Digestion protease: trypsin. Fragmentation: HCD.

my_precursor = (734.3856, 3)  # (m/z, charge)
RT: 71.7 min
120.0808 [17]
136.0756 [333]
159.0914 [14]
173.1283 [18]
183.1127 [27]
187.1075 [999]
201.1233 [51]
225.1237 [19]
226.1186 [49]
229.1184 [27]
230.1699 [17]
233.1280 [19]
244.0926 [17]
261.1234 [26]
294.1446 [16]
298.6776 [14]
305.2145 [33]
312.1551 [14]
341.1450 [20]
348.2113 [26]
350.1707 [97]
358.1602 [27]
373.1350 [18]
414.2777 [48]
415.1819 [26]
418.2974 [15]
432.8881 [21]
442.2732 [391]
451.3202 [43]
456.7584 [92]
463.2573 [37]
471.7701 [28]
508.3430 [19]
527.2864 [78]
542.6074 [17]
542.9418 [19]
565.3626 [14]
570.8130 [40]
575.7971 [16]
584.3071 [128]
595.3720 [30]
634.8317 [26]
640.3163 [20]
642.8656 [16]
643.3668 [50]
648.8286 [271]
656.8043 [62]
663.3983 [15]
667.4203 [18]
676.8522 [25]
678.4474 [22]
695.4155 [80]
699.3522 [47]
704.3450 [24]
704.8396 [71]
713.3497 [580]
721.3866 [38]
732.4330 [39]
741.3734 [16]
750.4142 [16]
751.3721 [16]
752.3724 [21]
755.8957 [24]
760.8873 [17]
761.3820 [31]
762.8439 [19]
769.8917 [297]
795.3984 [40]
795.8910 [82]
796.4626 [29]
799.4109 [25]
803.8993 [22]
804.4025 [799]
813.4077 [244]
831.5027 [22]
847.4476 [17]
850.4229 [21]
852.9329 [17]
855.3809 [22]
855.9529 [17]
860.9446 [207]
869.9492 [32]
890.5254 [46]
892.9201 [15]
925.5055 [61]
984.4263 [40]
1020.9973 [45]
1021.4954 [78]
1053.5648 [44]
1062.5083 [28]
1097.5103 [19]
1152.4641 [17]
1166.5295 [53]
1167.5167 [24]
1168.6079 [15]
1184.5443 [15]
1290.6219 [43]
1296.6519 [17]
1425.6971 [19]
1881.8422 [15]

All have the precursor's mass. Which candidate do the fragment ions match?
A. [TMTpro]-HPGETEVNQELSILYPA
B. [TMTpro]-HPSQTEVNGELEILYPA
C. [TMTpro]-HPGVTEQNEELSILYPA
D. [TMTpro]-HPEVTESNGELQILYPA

Answer: C ([TMTpro]-HPGVTEQNEELSILYPA). The counts of b and y ions that match are 13 for A, 6 for B, 19 for C and 6 for D.

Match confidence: 99%
Fragment annotation: 187.1075 y2 | 804.4025 b12-H2O 2+ | 713.3497 b10 2+ | 442.2732 b1 | 136.0756 immonium Y | 769.8917 b11 2+ | 648.8286 b9 2+ | 813.4077 b12 2+ | 860.9446 b13-H2O 2+ | 584.3071 b8 2+ | 350.1707 y3 | 695.4155 b4 | 527.2864 b7 2+ | 704.8396 b10-NH3 2+ | 925.5055 b6 | 201.1233 int VT | 414.2777 a1 | 1053.5648 b7 | 463.2573 y4 | 305.2145 cleaved tag | 869.9492 b13 2+ | 761.3820 b11-NH3 2+ | 796.4626 b5 | 183.1127 int VT-H2O | 261.1234 int YP | 348.2113 b4 2+ | 704.3450 b10-H2O 2+ | 640.3163 b9-NH3 2+ | 233.1280 int YP-CO | 1425.6971 b10 | 373.1350 int NEE | 667.4203 a4 | 173.1283 int VT-CO | 244.0926 int NE | 760.8873 b11-H2O 2+ | 1296.6519 b9 | 575.7971 b8-NH3 2+ | 298.6776 b3 2+